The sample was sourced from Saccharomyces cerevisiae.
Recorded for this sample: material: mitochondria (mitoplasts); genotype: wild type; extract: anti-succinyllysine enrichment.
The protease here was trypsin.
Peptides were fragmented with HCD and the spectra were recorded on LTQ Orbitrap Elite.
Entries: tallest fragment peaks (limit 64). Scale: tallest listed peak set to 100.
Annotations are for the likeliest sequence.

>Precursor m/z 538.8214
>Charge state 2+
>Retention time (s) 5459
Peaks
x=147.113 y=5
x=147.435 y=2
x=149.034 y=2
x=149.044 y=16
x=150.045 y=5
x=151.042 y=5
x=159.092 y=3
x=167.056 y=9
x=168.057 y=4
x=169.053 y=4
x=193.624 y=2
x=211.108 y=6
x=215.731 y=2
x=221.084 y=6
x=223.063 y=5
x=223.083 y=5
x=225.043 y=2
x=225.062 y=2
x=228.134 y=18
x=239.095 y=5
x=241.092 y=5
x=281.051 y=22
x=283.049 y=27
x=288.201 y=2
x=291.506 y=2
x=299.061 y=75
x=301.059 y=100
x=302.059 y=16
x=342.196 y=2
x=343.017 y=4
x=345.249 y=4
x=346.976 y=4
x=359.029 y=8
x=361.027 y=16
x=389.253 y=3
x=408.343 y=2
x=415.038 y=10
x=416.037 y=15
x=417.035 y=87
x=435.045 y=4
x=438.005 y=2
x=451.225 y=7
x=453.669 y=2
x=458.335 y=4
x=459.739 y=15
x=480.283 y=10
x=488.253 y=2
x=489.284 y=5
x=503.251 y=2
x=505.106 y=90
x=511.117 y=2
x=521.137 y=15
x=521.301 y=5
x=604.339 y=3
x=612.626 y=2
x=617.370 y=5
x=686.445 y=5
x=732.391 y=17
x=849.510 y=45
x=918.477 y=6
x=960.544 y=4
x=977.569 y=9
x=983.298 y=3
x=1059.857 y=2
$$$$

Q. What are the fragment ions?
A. y1 (147.113), b2-NH3 (211.108), b2 (228.134), y3 (345.249), y4 (458.335), y7^2+ (489.284), y5 (686.445), b5 (732.391), y6 (849.510), y7-NH3 (960.544), y7 (977.569)

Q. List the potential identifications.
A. VQYK(+100.02)IVVK [firm, 99%]

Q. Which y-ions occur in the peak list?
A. y1, y3, y4, y5, y6 and y7.

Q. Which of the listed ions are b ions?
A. b2 and b5.